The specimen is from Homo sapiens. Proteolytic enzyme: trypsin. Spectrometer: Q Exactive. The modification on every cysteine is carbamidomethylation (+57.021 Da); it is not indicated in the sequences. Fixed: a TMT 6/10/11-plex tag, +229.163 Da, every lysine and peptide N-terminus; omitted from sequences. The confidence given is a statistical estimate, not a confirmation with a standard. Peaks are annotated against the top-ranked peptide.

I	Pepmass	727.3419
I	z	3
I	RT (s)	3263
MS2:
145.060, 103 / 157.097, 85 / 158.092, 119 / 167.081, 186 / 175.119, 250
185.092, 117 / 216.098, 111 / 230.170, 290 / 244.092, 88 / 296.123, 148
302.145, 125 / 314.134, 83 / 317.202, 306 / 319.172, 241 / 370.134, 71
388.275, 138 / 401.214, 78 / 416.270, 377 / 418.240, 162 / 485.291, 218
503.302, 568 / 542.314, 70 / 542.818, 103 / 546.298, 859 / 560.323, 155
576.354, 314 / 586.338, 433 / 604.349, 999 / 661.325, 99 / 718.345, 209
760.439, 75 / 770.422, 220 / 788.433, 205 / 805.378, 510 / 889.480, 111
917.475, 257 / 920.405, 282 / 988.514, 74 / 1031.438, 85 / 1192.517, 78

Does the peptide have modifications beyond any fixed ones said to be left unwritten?
None to report.

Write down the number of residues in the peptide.
21 amino acid residues.

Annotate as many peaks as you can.
y1 +R 175.119; y3 +GS 319.172; y4 +V 418.240; y6 +GA 546.298; y7 +D 661.325; y8 +G 718.345; y9 +S 805.378; y10 +D 920.405; y13 +GSQ 1192.517; b1 +S 317.202; b2 +V 416.270; b3 +S 503.302; b4 +T 604.349; b6 +PS 788.433; b7 +E 917.475; b8 +A 988.514; y1-NH3 158.092; y3-NH3 302.145; y4-NH3 401.214; y11-NH3 1031.438; b3-H2O 485.291; b4-H2O 586.338; b6-H2O 770.422; a2 388.275; a4 576.354; a6 760.439; a7 889.480; GS internal 145.060; VG internal 157.097; PS-H2O internal 167.081; PS internal 185.092; SQ internal 216.098; QD internal 244.092; PSE-H2O internal 296.123; PSE internal 314.134; intact tag 230.170

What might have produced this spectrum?
SVSTPSEAGSQDSGDGAVGSR [0.90]

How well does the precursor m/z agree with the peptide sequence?
The calculated m/z comes out at 727.3470, for an error of -7.0 ppm.